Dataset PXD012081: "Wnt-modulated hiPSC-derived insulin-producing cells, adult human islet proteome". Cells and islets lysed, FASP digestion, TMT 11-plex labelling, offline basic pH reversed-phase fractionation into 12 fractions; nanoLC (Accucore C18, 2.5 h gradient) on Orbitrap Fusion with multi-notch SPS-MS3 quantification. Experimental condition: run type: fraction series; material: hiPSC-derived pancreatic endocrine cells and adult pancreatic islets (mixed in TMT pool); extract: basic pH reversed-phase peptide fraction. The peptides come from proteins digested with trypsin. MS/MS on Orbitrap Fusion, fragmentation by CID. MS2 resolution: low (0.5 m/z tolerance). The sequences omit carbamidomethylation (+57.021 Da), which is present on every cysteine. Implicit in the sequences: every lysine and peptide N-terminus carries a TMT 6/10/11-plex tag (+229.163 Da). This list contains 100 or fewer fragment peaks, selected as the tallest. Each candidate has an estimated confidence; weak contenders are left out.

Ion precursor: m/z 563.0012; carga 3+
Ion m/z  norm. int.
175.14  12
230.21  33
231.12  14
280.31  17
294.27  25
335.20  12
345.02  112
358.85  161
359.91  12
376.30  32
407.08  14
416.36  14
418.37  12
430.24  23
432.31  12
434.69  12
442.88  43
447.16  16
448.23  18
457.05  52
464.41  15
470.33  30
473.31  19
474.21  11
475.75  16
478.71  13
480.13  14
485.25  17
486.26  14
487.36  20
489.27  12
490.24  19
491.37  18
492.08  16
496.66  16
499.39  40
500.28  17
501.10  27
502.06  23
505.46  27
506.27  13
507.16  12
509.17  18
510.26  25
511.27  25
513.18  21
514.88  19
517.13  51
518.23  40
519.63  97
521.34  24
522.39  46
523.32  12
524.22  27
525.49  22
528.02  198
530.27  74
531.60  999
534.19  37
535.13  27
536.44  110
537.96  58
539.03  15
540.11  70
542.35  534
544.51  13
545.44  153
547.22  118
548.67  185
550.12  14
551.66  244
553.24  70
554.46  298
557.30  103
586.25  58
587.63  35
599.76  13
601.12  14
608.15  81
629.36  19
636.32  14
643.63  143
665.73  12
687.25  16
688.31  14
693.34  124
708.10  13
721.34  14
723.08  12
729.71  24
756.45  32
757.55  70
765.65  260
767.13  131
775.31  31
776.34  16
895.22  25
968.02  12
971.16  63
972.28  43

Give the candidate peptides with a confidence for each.
1) KEPVSTNAVQR | 0.98

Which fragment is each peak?
y6++	345.02
b2++	358.85
p-H2O+++	557.30
b7++	608.15
b8++	643.63
b9++	693.34
y7	775.31
y7 isotope	776.34

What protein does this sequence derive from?
Pseudouridylate synthase RPUSD4, mitochondrial (RPUSD4, Q96CM3), residues 61 to 71.

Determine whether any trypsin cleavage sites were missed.
1 (after K1).

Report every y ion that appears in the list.
y6 and y7.